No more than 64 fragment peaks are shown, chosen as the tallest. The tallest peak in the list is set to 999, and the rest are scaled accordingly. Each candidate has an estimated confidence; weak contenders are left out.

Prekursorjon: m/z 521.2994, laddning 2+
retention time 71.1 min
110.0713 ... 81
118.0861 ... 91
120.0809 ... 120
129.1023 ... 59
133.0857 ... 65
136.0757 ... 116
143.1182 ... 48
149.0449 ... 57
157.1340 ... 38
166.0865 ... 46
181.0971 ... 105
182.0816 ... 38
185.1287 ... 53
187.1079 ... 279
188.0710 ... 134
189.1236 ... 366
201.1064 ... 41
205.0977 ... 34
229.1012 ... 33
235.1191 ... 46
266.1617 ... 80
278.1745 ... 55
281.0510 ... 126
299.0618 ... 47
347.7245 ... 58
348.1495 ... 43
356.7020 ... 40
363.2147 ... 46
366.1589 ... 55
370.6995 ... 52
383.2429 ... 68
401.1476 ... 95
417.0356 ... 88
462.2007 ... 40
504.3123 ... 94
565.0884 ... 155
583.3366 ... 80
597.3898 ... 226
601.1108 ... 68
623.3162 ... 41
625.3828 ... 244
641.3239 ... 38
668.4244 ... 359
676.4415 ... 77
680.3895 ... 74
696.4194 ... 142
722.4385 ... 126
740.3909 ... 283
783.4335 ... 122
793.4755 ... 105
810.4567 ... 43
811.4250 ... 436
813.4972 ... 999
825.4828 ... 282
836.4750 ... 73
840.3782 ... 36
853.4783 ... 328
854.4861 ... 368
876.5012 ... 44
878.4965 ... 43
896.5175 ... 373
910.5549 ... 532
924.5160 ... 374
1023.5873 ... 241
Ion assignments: 813.4972 y7, 910.5549 y8, 924.5160 b8, 896.5175 a8, 189.1236 y2, 853.4783 b7, 740.3909 b6, 825.4828 a7, 722.4385 int. PHKFVI, 120.0809 immonium F, 118.0861 y1, 110.0713 immonium H, 676.4415 y6, 366.1589 b3, 370.6995 b6^2, 363.2147 int. PHK, 348.1495 b3-H2O, 623.3162 b5-H2O, 201.1064 a2, 641.3239 b5, 229.1012 b2
Hits:
  MPHKFVIAV, confident
Modified residues: none
Formula: C50H80N12O10S
Theoretical neutral mass: 1040.5841 Da
Error: +0.1 ppm
Bond coverage: 7 of 8
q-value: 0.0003
Source protein: Regulator of MON1-CCZ1 complex (RMC1, Q96DM3)
Residues: 474-482

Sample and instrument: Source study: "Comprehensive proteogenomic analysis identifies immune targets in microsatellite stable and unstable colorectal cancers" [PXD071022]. Sample source (organism): Homo sapiens. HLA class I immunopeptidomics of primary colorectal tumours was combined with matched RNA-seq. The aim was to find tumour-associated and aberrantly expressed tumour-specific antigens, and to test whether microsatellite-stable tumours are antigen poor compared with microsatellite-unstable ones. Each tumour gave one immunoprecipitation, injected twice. Sample conditions: material: primary tumor tissue (colon); clinical group: colorectal adenocarcinoma; extract: HLA class I peptides (W6/32 immunoprecipitation). The experiment did not involve protease digestion of the sample. The measurements were made on Orbitrap Ascend.